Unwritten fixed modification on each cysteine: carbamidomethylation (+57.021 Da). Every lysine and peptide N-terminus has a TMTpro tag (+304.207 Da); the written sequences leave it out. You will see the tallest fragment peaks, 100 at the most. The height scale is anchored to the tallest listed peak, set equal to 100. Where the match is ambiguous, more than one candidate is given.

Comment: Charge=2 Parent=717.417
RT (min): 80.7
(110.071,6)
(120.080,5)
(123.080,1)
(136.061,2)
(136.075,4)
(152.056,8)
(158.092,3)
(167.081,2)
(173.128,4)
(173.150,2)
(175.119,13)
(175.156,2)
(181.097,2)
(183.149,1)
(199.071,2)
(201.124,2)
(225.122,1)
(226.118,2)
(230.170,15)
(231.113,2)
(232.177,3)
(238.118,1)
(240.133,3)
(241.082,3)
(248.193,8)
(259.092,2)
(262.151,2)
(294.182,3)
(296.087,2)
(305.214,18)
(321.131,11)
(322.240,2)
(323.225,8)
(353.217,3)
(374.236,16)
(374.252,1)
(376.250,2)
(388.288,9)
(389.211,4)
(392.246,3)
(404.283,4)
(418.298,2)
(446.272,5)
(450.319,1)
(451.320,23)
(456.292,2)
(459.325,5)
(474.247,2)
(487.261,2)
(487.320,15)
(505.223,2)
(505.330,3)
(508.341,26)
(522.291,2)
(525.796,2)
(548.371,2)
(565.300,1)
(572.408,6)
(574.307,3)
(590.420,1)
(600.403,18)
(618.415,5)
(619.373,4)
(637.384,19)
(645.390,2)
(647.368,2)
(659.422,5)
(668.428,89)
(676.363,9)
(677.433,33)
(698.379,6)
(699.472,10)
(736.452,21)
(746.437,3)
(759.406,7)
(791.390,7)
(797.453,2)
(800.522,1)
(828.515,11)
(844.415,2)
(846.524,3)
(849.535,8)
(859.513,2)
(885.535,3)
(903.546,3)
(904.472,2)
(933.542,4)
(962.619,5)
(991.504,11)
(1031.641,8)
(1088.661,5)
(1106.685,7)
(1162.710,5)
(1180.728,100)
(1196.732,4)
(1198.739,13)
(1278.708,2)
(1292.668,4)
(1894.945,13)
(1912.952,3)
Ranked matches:
#1 S[Phospho]LIVEGK | 0.50
#2 S[Phospho]ILVEGK | 0.50
The sequence fits with Ile and with Leu.
Neutral mass: 1432.819 Da
Annotation, assuming the first: y1 +K at 451.320; y2 +G at 508.341; y3 +E at 637.384; y4 +V at 736.452; y5 +I at 849.535; y6 +L at 962.619; b3 +S[Phospho]LI at 698.379; b4 +V at 797.453; y3-H2O at 619.373; b2-H3PO4 at 487.320; b3-H3PO4 at 600.403; b4-H3PO4 at 699.472; b5-H3PO4 at 828.515; b6-H3PO4 at 885.535; p-H3PO4^2+ at 668.428; intact tag at 305.214

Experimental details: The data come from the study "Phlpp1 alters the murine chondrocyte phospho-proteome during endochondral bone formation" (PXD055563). Sample source (organism): Mus musculus. The sample: material: chondrocytes; extract: phosphopeptide enriched (Fe-NTA); fraction: 10. Proteins were proteolysed with trypsin. The mass spectrometer was Orbitrap Fusion Lumos.